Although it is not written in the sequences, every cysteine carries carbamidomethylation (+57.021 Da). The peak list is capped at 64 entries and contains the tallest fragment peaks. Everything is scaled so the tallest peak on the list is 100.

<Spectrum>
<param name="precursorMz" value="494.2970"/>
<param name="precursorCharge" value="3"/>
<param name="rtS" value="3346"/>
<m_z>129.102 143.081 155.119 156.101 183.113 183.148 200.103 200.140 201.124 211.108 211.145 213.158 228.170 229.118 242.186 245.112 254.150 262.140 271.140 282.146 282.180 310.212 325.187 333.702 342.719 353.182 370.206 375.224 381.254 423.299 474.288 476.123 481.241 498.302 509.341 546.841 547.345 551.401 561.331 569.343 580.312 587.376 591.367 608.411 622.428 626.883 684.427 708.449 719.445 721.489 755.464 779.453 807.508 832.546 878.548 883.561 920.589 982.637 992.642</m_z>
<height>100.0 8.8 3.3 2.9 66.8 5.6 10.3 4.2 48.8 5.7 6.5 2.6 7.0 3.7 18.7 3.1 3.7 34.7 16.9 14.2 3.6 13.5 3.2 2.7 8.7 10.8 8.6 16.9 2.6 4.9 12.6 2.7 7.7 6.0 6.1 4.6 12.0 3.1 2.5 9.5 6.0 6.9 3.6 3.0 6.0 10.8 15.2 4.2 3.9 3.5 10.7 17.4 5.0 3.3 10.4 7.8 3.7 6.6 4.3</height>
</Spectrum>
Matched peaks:
a2: 201.124
y2: 262.140
int. LK: 242.186
int. AAQ: 271.140
y3: 375.224
y6: 684.427
b3-H2O: 282.146
int. PLV: 310.212
y4: 474.288
y12 2+: 626.883
b4-H2O: 353.182
y7: 755.464
int. AQ: 200.103
int. AA: 143.081
y6 2+: 342.719
int. VAAQ: 370.206
y8: 883.561
b5-H2O: 481.241
int. VK: 228.170
y5: 587.376
y9: 982.637
int. PL: 211.145
b6-H2O: 580.312
b2-H2O: 211.108
int. PL-CO: 183.148
int. PLVL: 423.299
y10-H2O 2+: 546.841
int. KA: 200.140
b2: 229.118
int. APL: 282.180
y11 2+: 591.367
y2-NH3: 245.112
int. LV: 213.158
Candidates, best first:
#1 EVAAQVKAPLVLKD (99%)
PTMs: none; Theoretical neutral mass: 1479.8661 Da; Matched intensity: 55%; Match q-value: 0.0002; Protein match: Parkinson disease protein 7 (PARK7, Q99497); Residues: 176-189; Precursor neutral mass: 1479.869 Da; Order not fixed by the main ion series: E1-V2, A4-Q5, K13-D14

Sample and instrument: Material from Homo sapiens was analysed. The study compares the secreted proteome of human bone marrow mesenchymal stromal cells with that of leukocyte- and platelet-rich fibrin, an established growth-factor therapy, in the context of wound healing and regeneration. Conditioned media from three donors per group were analysed by label-free quantitative proteomics, with an additional pooled sample per group. enzyme=trypsin. The peptide ions were fragmented by HCD; the mass spectrometer was LTQ Orbitrap Elite.